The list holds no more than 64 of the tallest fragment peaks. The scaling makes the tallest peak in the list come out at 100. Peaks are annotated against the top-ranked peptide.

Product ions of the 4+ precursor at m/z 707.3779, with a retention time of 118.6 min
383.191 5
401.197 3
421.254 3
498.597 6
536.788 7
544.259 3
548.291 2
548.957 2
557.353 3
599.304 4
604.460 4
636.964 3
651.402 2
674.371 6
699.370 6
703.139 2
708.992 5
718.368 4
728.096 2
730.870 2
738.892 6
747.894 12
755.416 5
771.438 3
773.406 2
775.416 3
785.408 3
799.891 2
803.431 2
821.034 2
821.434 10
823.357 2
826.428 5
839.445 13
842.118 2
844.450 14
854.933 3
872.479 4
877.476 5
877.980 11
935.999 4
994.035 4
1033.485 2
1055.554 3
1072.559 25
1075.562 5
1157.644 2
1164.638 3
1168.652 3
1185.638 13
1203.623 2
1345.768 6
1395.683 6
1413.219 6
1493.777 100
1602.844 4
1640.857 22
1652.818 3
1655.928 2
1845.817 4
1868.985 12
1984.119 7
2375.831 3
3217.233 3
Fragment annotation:
ion	m/z
y3	421.254
y6	839.445
y9(2+)	599.304
y11(2+)	699.370
y12(2+)	747.894
y13(2+)	821.434
y14(2+)	877.980
b4	401.197
b7	773.406
b8	844.450
b10	1072.559
b10(2+)	536.788
b11	1185.638
b21(2+)	1203.623
y5-H2O	674.371
y12-H2O(2+)	738.892
b4-H2O	383.191
b7-H2O	755.416
b10-NH3	1055.554
Peptide: EATVKPFAIDIFPVTN(+0.98)KDFRDFVR (35%)
Measured neutral mass: 2825.482 Da

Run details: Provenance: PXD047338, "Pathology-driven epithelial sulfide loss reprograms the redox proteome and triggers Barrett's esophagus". The biological source of the sample is Homo sapiens. Recorded for this sample: material: esophageal biopsy. Protease for the digest: trypsin. Acquired on timsTOF Pro 2.